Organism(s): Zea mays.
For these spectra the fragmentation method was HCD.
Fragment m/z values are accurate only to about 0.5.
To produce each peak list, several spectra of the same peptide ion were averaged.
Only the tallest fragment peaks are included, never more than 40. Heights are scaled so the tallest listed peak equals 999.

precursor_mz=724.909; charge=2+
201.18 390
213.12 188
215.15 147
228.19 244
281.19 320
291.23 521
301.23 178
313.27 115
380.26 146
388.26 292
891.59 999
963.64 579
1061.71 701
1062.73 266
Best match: ASASAVAFGLGLLSGK - 60%
Fragment annotation: y9 (891.59); y11 (1061.71); y3 (291.23); b5 (388.26); y11 13C (1062.73); b3-NH3 (213.12)